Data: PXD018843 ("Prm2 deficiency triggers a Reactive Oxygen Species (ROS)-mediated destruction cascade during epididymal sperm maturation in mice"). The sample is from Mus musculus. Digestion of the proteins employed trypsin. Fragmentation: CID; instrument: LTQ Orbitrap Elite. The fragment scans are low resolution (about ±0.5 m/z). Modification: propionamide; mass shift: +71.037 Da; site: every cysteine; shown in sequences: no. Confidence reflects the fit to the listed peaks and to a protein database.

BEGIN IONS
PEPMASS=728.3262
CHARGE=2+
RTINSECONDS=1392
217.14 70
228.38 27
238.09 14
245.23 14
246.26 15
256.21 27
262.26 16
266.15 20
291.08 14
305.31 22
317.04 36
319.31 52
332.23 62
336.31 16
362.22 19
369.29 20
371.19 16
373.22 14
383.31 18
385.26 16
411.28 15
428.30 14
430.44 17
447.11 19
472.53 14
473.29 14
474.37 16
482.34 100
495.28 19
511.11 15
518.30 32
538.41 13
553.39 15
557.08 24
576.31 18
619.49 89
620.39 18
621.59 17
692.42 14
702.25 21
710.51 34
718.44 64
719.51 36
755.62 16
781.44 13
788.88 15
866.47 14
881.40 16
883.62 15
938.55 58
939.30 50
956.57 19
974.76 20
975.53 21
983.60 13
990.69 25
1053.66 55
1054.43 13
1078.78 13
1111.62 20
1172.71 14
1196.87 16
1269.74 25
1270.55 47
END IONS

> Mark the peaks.
245.23 [y2-NH3]; 246.26 [a3]; 256.21 [b3-H2O]; 262.26 [y2]; 319.31 [y3]; 385.26 [b4-H2O]; 482.34 [y4]; 518.30 [b5]; 619.49 [y5]; 620.39 [y5 iso1]; 718.44 [y6]; 881.40 [y7]; 938.55 [y8]; 956.57 [b9-H2O]; 1053.66 [y9]; 1269.74 [y11]

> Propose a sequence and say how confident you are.
SVSEDGYVHYGDK (confident)

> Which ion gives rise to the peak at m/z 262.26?
Assignment for m/z 262.26: y2, i.e. the last 2 residues (DK), charge 1+.

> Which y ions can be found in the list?
y2, y3, y4, y5, y6, y7, y8, y9 and y11.

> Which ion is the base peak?
The signal at m/z 482.34 corresponds to y4, namely the last 4 residues (YGDK), charge 1+.